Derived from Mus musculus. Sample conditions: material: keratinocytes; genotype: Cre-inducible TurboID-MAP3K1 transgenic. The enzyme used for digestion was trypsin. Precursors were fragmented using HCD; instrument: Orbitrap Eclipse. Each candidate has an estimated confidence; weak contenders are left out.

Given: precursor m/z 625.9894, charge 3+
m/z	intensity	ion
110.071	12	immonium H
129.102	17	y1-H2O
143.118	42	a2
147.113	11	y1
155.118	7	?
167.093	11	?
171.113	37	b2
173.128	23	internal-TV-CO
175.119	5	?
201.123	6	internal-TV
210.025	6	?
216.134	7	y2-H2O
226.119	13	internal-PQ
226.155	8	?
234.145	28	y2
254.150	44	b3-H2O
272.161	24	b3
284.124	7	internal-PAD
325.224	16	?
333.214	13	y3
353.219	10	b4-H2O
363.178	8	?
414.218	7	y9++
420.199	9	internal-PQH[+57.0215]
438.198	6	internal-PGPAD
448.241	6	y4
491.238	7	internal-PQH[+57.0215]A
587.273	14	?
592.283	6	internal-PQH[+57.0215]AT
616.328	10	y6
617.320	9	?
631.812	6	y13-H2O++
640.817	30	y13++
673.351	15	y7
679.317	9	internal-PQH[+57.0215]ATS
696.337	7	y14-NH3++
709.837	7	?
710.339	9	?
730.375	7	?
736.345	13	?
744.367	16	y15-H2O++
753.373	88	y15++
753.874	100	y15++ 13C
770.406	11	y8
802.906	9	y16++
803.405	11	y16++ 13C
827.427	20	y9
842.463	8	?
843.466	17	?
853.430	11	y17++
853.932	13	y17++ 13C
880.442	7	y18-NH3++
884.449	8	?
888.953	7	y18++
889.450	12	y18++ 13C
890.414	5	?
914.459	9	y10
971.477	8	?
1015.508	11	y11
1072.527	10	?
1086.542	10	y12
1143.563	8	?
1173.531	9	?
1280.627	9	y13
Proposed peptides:
1. VATVPQH[+57.0215]ATSGPGPADVSK (prob. 0.60)
2. VATVPQHATSGPGPAD[+57.0215]VSK (prob. 0.05)
Observed mass: 1874.946 Da